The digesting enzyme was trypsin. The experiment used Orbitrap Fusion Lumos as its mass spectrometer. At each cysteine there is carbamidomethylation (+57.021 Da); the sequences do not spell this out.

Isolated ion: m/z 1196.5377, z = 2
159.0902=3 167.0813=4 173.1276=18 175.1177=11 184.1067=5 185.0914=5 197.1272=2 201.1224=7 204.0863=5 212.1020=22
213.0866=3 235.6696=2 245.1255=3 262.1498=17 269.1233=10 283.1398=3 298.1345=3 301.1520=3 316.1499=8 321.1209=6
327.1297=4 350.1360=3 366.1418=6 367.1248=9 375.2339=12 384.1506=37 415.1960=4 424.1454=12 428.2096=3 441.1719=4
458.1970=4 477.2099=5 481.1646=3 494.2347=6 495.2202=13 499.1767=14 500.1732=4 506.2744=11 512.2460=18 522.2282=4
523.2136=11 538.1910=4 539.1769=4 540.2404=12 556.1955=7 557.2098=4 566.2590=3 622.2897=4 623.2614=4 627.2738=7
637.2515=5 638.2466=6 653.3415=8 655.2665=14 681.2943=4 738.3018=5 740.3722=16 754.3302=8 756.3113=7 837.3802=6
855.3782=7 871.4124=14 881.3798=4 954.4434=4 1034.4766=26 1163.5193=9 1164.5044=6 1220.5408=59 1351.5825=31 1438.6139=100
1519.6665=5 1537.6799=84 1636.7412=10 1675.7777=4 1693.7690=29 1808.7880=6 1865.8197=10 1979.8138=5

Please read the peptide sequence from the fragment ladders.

Precursor: m/z 1196.5377; charge: 2+; neutral mass: 2391.061 Da.

y fragments, read from the C-terminus, starting with one water and one proton (19.018):
y1 175.1177: +156.0999 = R
y2 262.1498: +87.0321 = S
y3 375.2339: +113.0841 = L/I
y4 506.2744: +131.0405 = M
y5 653.3415: +147.0671 = F
y6 740.3722: +87.0307 = S
y7 871.4124: +131.0402 = M
y8 1034.4766: +163.0642 = Y
y9 1163.5193: +129.0427 = E
y10 1220.5408: +57.0215 = G
y11 1351.5825: +131.0417 = M
y12 1438.6139: +87.0314 = S
y13 1537.6799: +99.0660 = V
y14 1636.7412: +99.0613 = V
y15 1693.7690: +57.0278 = G
y16 1808.7880: +115.0190 = D
y17 1865.8197: +57.0317 = G
Gap between the last y ion and the whole peptide (MH+): 526.25 = an unassigned stretch

Reading from the N-terminal end, the b series starts at a proton (1.007):
b2 201.1224: +200.1151 = a gap that could be L/I + S, or T + V
b3 316.1499: +115.0275 = D
b 756.3113: +440.1614 = an unassigned stretch
b 855.3782: +99.0669 = V
b 954.4434: +99.0652 = V

From b 316.1499, y 1865.8197 and the neutral mass: 211.11 = a gap that could be N + P

Result: <gap 200.1151>D<gap 211.11>GDGVVSMGEYMSFMLSR, incomplete where a mass is shown. Any L could be I.

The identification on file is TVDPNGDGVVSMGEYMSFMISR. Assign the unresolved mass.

200.1151 = TV (calculated 200.116)
211.11 = PN (calculated 211.096)
The whole peptide comes to 2391.055 Da, against 2391.061 measured.

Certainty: 90%
Next best: TVDPNGDGVVSMGEYM(+15.99)AFMISR (confidence 10%)
Annotated peaks (first sequence):
y1: 175.1177
y2: 262.1498
y3: 375.2339
y4: 506.2744
y5: 653.3415
y6: 740.3722
y7: 871.4124
y8: 1034.4766
y9: 1163.5193
y10: 1220.5408
y11: 1351.5825
y12: 1438.6139
y13: 1537.6799
y14: 1636.7412
y15: 1693.7690
y16: 1808.7880
y17: 1865.8197
b2: 201.1224
b3: 316.1499
b8: 756.3113
b9: 855.3782
b10: 954.4434
y2-NH3: 245.1255
y13-H2O: 1519.6665
b6-H2O: 566.2590
b8-H2O: 738.3018
a2: 173.1276
int. PN-CO: 184.1067
int. DP-CO: 185.0914
int. PN: 212.1020
int. DP: 213.0866
int. PNG: 269.1233
int. DPN: 327.1297
int. GEY: 350.1360
int. DPNG: 384.1506
int. PNGDG: 441.1719
int. PNGDGV: 540.2404